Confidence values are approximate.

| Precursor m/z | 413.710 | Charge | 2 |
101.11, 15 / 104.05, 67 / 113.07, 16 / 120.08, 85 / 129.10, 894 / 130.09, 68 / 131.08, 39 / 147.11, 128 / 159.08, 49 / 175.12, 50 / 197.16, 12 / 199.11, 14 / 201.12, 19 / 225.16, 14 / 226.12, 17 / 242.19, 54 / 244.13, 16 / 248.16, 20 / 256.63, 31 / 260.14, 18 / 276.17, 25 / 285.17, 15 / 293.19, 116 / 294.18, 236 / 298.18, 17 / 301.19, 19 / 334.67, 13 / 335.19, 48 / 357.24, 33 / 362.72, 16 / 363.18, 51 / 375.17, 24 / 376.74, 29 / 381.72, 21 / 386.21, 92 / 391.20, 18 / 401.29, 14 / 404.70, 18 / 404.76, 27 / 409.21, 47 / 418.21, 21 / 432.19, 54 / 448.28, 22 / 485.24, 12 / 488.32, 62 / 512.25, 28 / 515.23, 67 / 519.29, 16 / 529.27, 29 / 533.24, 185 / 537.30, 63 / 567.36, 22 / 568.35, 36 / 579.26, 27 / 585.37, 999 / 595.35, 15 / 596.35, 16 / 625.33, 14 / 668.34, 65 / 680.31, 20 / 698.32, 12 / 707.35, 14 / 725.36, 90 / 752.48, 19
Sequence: TGMKDFK
Probability: 99%
Next best: nothing close
Modifications: none
Molecular formula: C36H59N9O11S
Monoisotopic mass: 825.4055 Da
Matched intensity: 54%
Bonds covered: 6 of 6
Source protein: beta-galactosidase (Amuc_0824, B2UQC2)
Residues: 348-354
Species: Akkermansia muciniphila
Termini: one end was not made by the enzyme
Residues the ladder does not order: none
Labelled peaks:
101.11  imm. K
104.05  imm. M
120.08  imm. F
129.10  y1-18
130.09  y1-17
131.08  a2
147.11  y1
159.08  b2
276.17  y2-18
294.18  y2
334.67  y5^2+
363.18  y6^2+
375.17  internal-MKD
391.20  y3-18
404.70  p-18^2+
409.21  y3
418.21  b4
432.19  internal-GMKD
515.23  b5-18
519.29  y4-18
533.24  b5
537.30  y4
668.34  y5
680.31  b6
707.35  y6-18
725.36  y6

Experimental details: Material from Akkermansia muciniphila ATCC BAA-835 was analysed. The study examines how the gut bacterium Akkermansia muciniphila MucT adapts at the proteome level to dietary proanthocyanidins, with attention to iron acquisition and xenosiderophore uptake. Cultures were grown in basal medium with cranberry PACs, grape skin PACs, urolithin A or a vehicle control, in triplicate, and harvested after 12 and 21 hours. The sample: strain: MucT (ATCC BAA-835); material: cells; medium: basal medium; treatment: vehicle control; time: 21 h. Digestion of the proteins employed trypsin. Measured on Orbitrap Exploris 480 (HCD).